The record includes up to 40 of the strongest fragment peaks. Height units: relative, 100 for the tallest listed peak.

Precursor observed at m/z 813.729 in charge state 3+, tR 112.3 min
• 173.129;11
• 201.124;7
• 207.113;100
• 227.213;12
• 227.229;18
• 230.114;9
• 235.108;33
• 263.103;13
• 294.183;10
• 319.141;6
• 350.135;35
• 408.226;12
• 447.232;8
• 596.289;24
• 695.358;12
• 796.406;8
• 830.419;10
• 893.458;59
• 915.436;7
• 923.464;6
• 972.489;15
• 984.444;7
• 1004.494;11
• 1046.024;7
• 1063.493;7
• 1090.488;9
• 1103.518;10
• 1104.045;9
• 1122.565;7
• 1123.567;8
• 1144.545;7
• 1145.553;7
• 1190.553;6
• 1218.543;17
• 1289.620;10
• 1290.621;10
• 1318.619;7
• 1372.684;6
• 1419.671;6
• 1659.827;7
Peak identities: 173.13 [internal-IS-CO]; 201.12 [internal-IS]; 207.11 [a2]; 230.11 [internal-TQ]; 235.11 [b2]; 294.18 [y2]; 319.14 [internal-FGN]; 408.23 [y3]; 447.23 [y8^2]; 596.29 [y5]; 695.36 [y6]; 796.41 [y7]; 893.46 [y8]; 1004.49 [y9-NH3]; 1090.49 [b10]; 1122.57 [y10]; 1123.57 [y10 isotope]; 1190.55 [a11]; 1218.54 [b11]
Candidate: SFDFGNISSLQVTQPTVGMNFK + a sodium ion in place of a proton (+21.982 Da) (site open) (low)

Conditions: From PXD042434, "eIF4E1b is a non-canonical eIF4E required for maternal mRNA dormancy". Species: Danio rerio. Enzymatic digestion was performed using trypsin. The fragments were produced by HCD.